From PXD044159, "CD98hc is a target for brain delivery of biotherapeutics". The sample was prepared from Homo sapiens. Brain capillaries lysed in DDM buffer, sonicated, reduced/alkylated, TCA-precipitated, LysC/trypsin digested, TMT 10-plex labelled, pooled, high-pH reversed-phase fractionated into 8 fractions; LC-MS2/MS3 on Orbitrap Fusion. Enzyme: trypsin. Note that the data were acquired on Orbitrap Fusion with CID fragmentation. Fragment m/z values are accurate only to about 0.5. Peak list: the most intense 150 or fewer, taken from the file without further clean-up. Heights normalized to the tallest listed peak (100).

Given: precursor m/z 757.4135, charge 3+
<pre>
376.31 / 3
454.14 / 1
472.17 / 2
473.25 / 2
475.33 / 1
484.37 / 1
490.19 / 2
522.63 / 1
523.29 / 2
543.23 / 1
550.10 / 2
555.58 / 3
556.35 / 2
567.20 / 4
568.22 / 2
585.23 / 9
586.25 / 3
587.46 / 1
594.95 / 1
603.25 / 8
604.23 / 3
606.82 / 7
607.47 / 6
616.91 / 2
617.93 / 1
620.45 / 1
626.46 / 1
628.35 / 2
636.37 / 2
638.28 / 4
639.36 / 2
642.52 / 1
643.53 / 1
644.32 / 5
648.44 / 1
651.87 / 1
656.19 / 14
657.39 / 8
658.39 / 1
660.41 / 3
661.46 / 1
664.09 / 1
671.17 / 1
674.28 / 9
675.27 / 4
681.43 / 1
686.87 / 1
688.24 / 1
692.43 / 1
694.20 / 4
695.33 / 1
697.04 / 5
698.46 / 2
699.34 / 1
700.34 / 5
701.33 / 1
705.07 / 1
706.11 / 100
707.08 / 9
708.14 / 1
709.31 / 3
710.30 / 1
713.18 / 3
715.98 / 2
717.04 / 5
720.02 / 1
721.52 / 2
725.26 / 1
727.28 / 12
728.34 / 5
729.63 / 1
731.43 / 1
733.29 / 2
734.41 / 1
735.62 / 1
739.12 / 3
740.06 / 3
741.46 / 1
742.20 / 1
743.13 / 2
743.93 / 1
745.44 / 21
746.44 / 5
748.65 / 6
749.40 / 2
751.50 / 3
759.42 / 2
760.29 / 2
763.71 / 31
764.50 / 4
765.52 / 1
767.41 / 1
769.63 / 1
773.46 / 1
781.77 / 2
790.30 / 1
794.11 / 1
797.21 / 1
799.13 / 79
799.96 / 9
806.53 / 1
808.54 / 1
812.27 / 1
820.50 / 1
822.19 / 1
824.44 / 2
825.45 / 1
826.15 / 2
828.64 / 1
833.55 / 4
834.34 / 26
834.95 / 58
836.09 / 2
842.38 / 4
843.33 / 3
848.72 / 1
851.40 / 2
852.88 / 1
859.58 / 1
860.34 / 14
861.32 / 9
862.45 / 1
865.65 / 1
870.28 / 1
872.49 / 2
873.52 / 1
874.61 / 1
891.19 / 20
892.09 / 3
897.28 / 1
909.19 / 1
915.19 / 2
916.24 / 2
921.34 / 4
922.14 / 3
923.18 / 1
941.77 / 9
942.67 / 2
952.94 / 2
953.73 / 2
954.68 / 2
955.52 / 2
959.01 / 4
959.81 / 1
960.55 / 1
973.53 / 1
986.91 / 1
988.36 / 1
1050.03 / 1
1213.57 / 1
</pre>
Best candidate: ATSETLAADPTPAATIVHFK[+229.1629]
Confidence in the match: 99%
Modifications: a TMT 6/10/11-plex tag on K20 | Formula: C99[13C]4H165N24[15N]O32 | Precursor mass error: +1.3 ppm | Matched intensity: 60% | Bond coverage: 9 of 19 | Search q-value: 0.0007 | Protein: Tensin-1 (TNS1, Q9HBL0) | Neutral mass: 2269.219 Da | Residues whose order the peaks leave open: A1-E4, P10-V17
Annotation:
376.31: y1+
490.19: b5+
523.29: y2+
585.23: b6-H2O+
586.25: b6-H2O+ isotope
603.25: b6+
604.23: b6+ isotope
656.19: b7-H2O+
660.41: y3+
661.46: y3+ isotope
674.28: b7+
675.27: b7+ isotope
706.11: y11++
727.28: b8-H2O+
728.34: b8-H2O+ isotope
745.44: b8+
746.44: b8+ isotope
763.71: y12++
799.13: y13++
834.95: y14++
842.38: b9-H2O+
860.34: b9+
861.32: b9+ isotope
891.19: y15++
941.77: y16++